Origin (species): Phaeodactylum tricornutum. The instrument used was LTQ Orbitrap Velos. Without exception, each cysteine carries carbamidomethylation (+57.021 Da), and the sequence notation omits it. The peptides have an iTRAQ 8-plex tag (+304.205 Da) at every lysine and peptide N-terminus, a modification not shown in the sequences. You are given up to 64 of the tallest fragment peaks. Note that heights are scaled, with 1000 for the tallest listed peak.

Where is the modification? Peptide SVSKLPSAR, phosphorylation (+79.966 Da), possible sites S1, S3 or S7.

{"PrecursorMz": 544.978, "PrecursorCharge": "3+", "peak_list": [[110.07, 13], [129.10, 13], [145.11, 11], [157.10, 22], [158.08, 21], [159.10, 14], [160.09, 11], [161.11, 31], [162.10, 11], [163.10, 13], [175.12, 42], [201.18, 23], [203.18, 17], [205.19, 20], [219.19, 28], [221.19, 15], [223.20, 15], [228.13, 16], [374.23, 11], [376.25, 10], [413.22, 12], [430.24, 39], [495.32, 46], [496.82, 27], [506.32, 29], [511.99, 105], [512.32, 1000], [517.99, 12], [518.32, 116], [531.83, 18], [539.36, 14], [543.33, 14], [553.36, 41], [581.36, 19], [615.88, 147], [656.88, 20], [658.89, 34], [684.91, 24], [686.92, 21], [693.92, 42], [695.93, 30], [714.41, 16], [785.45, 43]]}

When tested against y7(2+) at 531.83 and y8(2+) at 581.36, the placement at S1 holds and the placement at S3 does not. Modification at S1 explains y4 at 430.24, y7(2+) at 531.83 and y8(2+) at 581.36; modification at S7 does not. S1 carries the modification: S(ph)VSKLPSAR.

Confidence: highly likely
Labelled peaks:
  175.12 y1
  430.24 y4
  543.33 y5
  531.83 y7(2+)
  581.36 y8(2+)
  413.22 y4-17
  496.82 b4-98(2+)
  553.36 b5-98(2+)
  512.32 precursor-98(3+)